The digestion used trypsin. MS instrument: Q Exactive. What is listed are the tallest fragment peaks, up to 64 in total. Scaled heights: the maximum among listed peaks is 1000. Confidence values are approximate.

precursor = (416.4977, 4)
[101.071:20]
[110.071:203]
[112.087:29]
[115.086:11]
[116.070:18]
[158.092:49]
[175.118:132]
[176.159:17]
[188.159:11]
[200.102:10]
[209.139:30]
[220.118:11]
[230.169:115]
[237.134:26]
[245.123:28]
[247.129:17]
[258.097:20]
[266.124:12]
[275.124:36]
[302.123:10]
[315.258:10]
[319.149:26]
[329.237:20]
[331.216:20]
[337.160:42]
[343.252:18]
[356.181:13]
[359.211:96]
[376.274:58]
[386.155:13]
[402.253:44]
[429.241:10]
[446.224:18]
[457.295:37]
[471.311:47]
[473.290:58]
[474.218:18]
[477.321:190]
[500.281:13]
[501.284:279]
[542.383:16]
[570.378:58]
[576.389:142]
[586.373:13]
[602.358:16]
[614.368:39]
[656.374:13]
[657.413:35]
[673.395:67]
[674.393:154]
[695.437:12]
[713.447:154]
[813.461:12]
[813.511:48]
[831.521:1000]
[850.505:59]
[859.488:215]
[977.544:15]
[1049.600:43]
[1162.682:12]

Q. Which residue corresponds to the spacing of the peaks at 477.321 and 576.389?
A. Gap: 99.068 | Match: valine (V) | Residue mass: 99.068

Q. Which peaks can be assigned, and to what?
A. 376.274 y1 +K[+229.1629], 477.321 y2 +T, 576.389 y3 +V, 713.447 y4 +H, 850.505 y5 +H, 1049.600 y7 +AQ, 1162.682 y8 +I, 359.211 b1 +[+229.1629]-E, 501.284 b3 +AA, 614.368 b4 +I, 813.461 b6 +AQ, 695.437 y4-H2O, 331.216 a1, 402.253 a2, 473.290 a3, 586.373 a4, 337.160 int AQH, 474.218 int AQHH, 101.071 immonium Q, 110.071 immonium H, 230.169 intact tag

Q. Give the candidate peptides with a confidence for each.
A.
#1 [+229.1629]-EAAIAQHHVTK[+229.1629]: 99%

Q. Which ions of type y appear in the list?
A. y1, y2, y3, y4, y5, y7 and y8.

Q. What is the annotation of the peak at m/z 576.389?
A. The peak at m/z 576.389 comes from y3, that is, the last 3 residues (VTK), charge 1+.

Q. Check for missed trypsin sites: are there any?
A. Zero.

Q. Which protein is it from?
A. Mitochondrial import receptor subunit TOM70 (NEMVEDRAFT_v1g234457, A7RTM1), residues 545 to 555.